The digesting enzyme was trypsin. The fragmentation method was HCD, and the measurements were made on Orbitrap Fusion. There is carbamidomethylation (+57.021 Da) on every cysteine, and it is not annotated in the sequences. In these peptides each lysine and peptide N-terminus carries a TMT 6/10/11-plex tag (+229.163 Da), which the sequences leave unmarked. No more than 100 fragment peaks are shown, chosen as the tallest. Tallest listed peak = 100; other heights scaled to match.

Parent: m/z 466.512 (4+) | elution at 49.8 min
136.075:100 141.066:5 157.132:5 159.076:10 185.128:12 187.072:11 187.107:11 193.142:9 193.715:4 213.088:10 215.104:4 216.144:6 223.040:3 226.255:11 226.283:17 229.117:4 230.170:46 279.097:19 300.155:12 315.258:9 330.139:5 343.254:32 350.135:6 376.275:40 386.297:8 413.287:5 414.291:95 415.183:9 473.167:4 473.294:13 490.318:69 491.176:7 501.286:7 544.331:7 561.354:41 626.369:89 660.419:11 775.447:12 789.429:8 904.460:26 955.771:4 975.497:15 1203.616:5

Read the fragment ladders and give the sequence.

The precursor m/z of 466.512 at charge 4+ translates to a neutral mass of 1862.019 Da.

From the C-terminus, the y series, with water plus one proton (19.018) as its origin:
y1 376.275: +357.257 = K(+229.16)
y2 490.318: +114.043 = N
y3 561.354: +71.036 = A
y4 660.419: +99.065 = V
y5 775.447: +115.028 = D
From the last y ion to the whole peptide (MH+): 1087.58 = an unread stretch

b series, read from the N-terminus, beginning at a proton (1.007):
b1 343.254: +342.247 = L/I with the terminal +229.16
b2 414.291: +71.037 = A
b4 626.369: +212.078 = a gap (could be D + P, in either order)
b5 789.429: +163.060 = Y
b6 904.460: +115.031 = D
b7 975.497: +71.037 = A
b9 1203.616: +228.119 = a gap (could be D + L/I, or E + V, in either order)

Joining the ladders at b 975.497 and y 775.447: 113.09 = L/I

What the steps support is LA(212.078 Da)YDALDVANK; they leave the rest open. L stands for leucine or isoleucine, which have the same mass.

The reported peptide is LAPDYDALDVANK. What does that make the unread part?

PD accounts for the 212.078 gap (calc. 212.080).
Total: 1862.019 Da calculated, 1862.019 Da from the precursor.

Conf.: firm
Fragment matches: 136.075: Imm-Y, 157.132: internal-AL-CO, 159.076: internal-DA-CO, 185.128: internal-AL, 187.072: internal-DA, 187.107: internal-DV-CO, 213.088: internal-PD, 215.104: internal-DV, 229.117: internal-LD, 230.170: tag ion, 279.097: internal-DY, 300.155: internal-DAL, 315.258: a1, 343.254: b1, 350.135: internal-YDA, 376.275: y1, 386.297: a2, 414.291: b2, 415.183: internal-DALD, 473.294: y2-NH3, 490.318: y2, 491.176: internal-PDYD, 544.331: y3-NH3, 561.354: y3, 626.369: b4, 660.419: y4, 775.447: y5, 789.429: b5, 904.460: b6, 975.497: b7, 1203.616: b9